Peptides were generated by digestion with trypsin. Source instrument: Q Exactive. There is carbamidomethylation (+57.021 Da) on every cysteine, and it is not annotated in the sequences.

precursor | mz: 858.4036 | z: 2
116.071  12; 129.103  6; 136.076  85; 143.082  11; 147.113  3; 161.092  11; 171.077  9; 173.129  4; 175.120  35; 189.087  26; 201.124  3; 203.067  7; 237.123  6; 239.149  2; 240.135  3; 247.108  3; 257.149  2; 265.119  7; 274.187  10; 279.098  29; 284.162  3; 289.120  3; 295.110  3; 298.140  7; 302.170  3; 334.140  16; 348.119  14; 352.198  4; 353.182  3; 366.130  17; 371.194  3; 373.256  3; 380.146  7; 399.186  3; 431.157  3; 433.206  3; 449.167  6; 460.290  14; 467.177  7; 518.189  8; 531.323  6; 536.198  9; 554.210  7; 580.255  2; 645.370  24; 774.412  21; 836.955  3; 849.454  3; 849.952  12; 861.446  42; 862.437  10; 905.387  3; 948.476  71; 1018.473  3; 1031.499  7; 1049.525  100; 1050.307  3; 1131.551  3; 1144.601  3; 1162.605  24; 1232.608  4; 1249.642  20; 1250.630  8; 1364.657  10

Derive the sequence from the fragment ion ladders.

For the precursor at m/z 858.4036 in charge state 2+, the neutral mass is 1714.793 Da.

Reading from the C-terminal end, the y series starts at water plus a proton (19.018):
y1 175.120: +156.102 = R
y2 274.187: +99.067 = V
y3 373.256: +99.069 = V
y4 460.290: +87.034 = S
y5 531.323: +71.033 = A
y6 645.370: +114.047 = N
y7 774.412: +129.042 = E
y8 861.446: +87.034 = S
y9 948.476: +87.030 = S
y10 1049.525: +101.049 = T
y11 1162.605: +113.080 = L/I
y12 1249.642: +87.037 = S
y13 1364.657: +115.015 = D
From the last y ion to the whole peptide (MH+): 351.14 = an unread stretch

b series, read from the N-terminus, beginning at a proton (1.007):
b2 189.087: +188.080 = a gap that fits G + M, or S + T (order open)
b4 467.177: +278.090 = a gap that fits D + Y, or F + M, or M + M(+15.99) (order open)
b5 554.210: +87.033 = S

b 189.087 plus y 1364.657 differs from the neutral mass plus two protons by 163.06 = Y

From these steps alone: <188.080>YDSLTSSENASVVR. Read L as L or I.

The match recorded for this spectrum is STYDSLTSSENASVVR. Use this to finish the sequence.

The gap of 188.080 is ST, calculated 188.080.
Its calculated mass is 1714.801 Da, and the precursor gives 1714.793.

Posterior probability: 99%
Matched peaks: 175.120 y1 +R | 274.187 y2 +V | 373.256 y3 +V | 460.290 y4 +S | 531.323 y5 +A | 645.370 y6 +N | 774.412 y7 +E | 861.446 y8 +S | 948.476 y9 +S | 1049.525 y10 +T | 1162.605 y11 +L | 1249.642 y12 +S | 1364.657 y13 +D | 189.087 b2 +ST | 467.177 b4 +YD | 554.210 b5 +S | 1144.601 y11-H2O | 1232.608 y12-NH3 | 171.077 b2-H2O | 334.140 b3-H2O | 449.167 b4-H2O | 536.198 b5-H2O | 161.092 a2 | 173.129 int(SL-CO) | 201.124 int(SL) | 203.067 int(DS) | 237.123 int(TY-CO) | 247.108 int(TY-H2O) | 265.119 int(TY) | 279.098 int(YD) | 284.162 int(SLT-H2O) | 302.170 int(SLT) | 348.119 int(YDS-H2O) | 366.130 int(YDS) | 380.146 int(TYD) | 136.076 Imm-Y